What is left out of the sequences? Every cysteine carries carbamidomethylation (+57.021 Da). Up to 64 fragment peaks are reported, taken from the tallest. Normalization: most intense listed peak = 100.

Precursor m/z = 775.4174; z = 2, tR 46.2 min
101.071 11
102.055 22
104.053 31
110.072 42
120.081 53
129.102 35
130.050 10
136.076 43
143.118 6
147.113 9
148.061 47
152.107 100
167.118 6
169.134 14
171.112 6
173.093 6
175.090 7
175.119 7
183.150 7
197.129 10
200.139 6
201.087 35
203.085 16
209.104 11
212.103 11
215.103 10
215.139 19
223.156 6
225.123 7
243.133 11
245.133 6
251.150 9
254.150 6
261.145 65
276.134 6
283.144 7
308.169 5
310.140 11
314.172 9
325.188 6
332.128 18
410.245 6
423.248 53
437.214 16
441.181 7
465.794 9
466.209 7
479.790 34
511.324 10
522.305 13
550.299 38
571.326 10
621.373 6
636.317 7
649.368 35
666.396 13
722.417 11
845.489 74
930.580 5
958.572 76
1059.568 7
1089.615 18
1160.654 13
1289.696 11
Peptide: AVEHLVK(+68.03)LMAELE, 99%
Mods: crotonylation on K7; Calculated monoisotopic mass: 1548.8222 Da; Precursor mass error: -1.2 ppm; Share of listed intensity explained: 61%; Backbone bonds with an ion: 10 of 12; Source protein: Phosphocarrier protein HPr (ptsH, P0AA06); Residues: 73-85; Measured neutral mass: 1548.820 Da; Residues the ladder does not order: A1-V2, E3-H4
Peak identities: 102.055 (Imm-E), 104.053 (Imm-M), 110.072 (Imm-H), 130.050 (y1-H2O), 143.118 (a2), 148.061 (y1), 171.112 (b2), 173.093 (AE-CO internal), 175.090 (MA-CO internal), 201.087 (AE internal), 203.085 (MA internal), 223.156 (HL-CO internal), 243.133 (y2-H2O), 245.133 (LM internal), 251.150 (HL internal), 261.145 (y2), 314.172 (AEL internal), 325.188 (b6++), 332.128 (MAE internal), 423.248 (b7++), 437.214 (b4), 479.790 (b8++), 522.305 (a5), 550.299 (b5), 621.373 (a6), 649.368 (b6), 845.489 (b7), 930.580 (a8), 958.572 (b8), 1089.615 (b9), 1160.654 (b10), 1289.696 (b11)

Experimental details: This one is from Escherichia coli. Recorded for this sample: material: whole-cell protein; genotype: wild type; extract: crotonyl-lysine peptide enrichment. Protease for the digest: trypsin. Instrument and fragmentation method: Q Exactive, HCD.